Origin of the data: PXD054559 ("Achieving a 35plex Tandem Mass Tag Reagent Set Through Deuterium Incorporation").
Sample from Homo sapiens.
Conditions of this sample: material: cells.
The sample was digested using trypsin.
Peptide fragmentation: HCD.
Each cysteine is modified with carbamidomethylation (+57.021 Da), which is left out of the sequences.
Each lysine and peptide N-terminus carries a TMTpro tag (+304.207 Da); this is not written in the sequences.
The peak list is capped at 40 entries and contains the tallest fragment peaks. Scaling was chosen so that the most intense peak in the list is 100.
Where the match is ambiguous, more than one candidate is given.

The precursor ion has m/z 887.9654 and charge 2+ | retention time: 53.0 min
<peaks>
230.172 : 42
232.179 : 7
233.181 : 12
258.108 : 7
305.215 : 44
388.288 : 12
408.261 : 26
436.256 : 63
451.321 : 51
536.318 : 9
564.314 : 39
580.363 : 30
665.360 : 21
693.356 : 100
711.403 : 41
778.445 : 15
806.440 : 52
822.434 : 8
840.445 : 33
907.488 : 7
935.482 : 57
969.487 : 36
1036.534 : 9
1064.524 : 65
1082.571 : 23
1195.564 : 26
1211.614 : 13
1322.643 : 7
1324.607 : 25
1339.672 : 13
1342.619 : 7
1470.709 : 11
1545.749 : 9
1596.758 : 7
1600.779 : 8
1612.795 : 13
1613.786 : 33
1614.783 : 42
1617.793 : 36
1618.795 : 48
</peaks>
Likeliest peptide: MQEIEEMEK (0.99)
Mods: only the fixed ones
Molecular formula: C63[13C]14H129N13[15N]4O25S2
Calculated mass: 1773.9138 Da
Precursor error: +1.4 ppm
Explained intensity: 74%
Bond coverage: 8 of 8
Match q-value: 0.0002
Taxon: Homo sapiens
Order taken from the database: none
Annotation: 693.36 [b3] | 1064.52 [b6] | 436.26 [b1] | 935.48 [b5] | 806.44 [b4] | 451.32 [y1] | 305.22 [intact tag] | 711.40 [y3] | 564.31 [b2] | 969.49 [y5] | 840.45 [y4] | 580.36 [y2] | 408.26 [a1] | 1195.56 [b7] | 1324.61 [b8] | 1082.57 [y6] | 665.36 [a3] | 778.45 [a4] | 1339.67 [y8] | 1211.61 [y7] | 1036.53 [a6] | 536.32 [a2] | 822.43 [y4-H2O] | 1322.64 [y8-NH3] | 258.11 [internal QE] | 907.49 [a5]